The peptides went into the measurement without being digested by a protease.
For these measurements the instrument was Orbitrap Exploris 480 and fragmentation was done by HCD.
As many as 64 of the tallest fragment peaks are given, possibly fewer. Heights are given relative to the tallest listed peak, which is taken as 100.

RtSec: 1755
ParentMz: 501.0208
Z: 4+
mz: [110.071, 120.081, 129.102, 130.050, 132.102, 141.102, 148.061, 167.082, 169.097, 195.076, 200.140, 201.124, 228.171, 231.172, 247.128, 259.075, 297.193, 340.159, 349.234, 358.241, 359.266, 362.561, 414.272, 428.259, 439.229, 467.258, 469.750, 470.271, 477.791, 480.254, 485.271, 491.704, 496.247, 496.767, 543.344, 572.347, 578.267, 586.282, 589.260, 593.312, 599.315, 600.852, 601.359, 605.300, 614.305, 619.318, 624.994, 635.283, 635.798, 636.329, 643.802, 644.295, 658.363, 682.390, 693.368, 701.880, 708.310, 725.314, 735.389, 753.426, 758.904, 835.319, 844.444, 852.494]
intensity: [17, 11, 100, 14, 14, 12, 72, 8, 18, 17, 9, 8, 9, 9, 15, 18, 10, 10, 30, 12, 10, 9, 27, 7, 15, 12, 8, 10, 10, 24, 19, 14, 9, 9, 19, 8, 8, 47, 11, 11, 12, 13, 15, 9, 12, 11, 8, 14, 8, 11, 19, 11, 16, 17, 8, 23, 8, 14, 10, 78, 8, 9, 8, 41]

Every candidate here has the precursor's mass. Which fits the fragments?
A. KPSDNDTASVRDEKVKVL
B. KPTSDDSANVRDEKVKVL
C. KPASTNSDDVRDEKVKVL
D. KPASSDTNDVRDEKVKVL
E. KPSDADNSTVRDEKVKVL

Final answer: C, KPASTNSDDVRDEKVKVL.

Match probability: 99%
Identified fragments:
132.102,y1
231.172,y2
297.193,b3
349.234,y6-H2O^2+
358.241,y6^2+
359.266,y3
362.561,y9^3+
467.258,b5-H2O
485.271,b5
496.767,prec-NH3^4+
543.344,y9^2+
586.282,b11^2+
599.315,b6
600.852,y10^2+
601.359,y10^2+ M+1
624.994,y17^3+
635.283,b12-NH3^2+
643.802,b12^2+
658.363,y11^2+
693.368,y12-NH3^2+
701.880,y12^2+
758.904,y13^2+